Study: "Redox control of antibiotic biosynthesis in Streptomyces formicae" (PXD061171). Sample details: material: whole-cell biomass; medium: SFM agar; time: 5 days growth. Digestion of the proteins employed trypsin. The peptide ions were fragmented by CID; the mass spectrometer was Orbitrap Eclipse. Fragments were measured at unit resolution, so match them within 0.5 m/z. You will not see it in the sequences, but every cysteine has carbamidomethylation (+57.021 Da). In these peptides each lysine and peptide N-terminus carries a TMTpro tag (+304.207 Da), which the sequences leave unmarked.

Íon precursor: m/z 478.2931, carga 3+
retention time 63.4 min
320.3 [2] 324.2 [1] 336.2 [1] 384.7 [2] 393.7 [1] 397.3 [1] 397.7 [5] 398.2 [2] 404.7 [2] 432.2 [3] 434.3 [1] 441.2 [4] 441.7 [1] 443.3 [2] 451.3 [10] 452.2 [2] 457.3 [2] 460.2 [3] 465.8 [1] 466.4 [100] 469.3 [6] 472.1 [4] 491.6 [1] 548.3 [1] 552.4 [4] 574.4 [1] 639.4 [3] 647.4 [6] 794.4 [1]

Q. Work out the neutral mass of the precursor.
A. 1431.857 Da = 3 × (m/z − 1.00728).

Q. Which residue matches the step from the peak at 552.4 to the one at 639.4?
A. Measured gap 87.0 versus residue mass 87.0: a match to serine (S).

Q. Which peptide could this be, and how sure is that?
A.
1. ATAVFSTK (secure, 99%)

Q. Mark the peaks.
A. y(1) at 451.3; y(2) at 552.4; y(3) at 639.4; b(4) at 647.4; b(5) at 794.4; b(5)^2+ at 397.7; b(6)^2+ at 441.2; y(4)-18^2+ at 384.7; b(6)-18^2+ at 432.2; y(1) isotope at 452.2

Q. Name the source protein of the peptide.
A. serine-type D-Ala-D-Ala carboxypeptidase (KY5_3489c, A0A291QAI1), residues 48 to 55.

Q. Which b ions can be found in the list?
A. b4, b5 and b6.

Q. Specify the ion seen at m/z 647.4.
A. m/z 647.4 represents b(4), namely the first 4 residues (ATAV), charge 1+.

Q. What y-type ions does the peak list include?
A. y1, y2 and y3.